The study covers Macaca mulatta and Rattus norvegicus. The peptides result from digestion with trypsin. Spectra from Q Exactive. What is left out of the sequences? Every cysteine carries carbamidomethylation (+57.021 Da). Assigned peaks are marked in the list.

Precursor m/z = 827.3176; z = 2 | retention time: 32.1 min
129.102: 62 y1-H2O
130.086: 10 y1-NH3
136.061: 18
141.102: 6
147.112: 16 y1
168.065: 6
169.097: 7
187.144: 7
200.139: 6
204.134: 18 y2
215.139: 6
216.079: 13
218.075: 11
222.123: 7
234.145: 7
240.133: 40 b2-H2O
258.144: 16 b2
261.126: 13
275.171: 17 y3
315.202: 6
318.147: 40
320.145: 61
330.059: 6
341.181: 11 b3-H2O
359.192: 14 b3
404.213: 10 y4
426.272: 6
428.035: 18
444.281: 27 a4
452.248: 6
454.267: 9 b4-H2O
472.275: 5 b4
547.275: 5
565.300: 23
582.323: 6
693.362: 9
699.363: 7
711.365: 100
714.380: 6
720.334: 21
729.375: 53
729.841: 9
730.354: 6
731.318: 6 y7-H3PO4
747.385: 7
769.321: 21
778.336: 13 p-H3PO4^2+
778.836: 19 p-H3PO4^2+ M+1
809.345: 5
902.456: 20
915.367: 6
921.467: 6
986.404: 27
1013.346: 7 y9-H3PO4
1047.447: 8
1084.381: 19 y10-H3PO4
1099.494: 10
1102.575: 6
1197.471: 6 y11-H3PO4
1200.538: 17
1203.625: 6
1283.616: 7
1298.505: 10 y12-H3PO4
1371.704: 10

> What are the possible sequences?
EKTIAS[Phospho]DS[Phospho]EEEAGK (firm, 99%)

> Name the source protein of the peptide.
Protein IWS1 homolog (IWS1, G7NB48, Macaca mulatta), residues 433 to 446.

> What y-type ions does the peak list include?
y1, y2, y3 and y4.

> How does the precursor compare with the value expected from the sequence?
m/z calculated: 827.3183. Resulting error: -0.8 ppm.

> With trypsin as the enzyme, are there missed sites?
The sequence shows 1: after K2.